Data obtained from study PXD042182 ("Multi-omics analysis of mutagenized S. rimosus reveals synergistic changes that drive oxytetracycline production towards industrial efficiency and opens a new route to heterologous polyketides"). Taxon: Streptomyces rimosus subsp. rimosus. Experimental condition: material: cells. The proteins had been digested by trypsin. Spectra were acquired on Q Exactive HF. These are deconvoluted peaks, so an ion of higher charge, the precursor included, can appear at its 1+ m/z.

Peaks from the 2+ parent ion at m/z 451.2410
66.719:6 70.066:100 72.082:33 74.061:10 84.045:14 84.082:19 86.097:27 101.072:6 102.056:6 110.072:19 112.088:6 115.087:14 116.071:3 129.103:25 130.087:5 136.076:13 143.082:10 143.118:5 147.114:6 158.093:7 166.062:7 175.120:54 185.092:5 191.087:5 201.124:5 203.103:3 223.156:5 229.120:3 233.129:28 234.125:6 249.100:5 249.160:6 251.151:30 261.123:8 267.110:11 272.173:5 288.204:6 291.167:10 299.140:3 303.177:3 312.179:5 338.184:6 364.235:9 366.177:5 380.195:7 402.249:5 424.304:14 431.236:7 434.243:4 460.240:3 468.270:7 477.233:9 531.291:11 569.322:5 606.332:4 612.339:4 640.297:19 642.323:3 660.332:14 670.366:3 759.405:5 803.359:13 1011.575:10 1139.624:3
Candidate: AAVEEGVAR, 0.99
Mods: none
Chemical formula: C37H64N12O14
Precursor error: +1.1 ppm
Intensity explained: 26%
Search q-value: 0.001
From protein: NAD-dependent malic enzyme 2 (maeA, A0ABY3Z7E7)
Species: Streptomyces rimosus
Residues whose order the peaks leave open: G6-A8
Annotation: 72.082: imm V | 84.045: imm E-H2O | 102.056: imm E | 112.088: imm R-NH3 | 115.087: a2 | 143.082: b2 | 158.093: y1-NH3 | 175.120: y1 | 402.249: y4 | 531.291: y5 | 642.323: y6-H2O | 660.332: y6 | 759.405: y7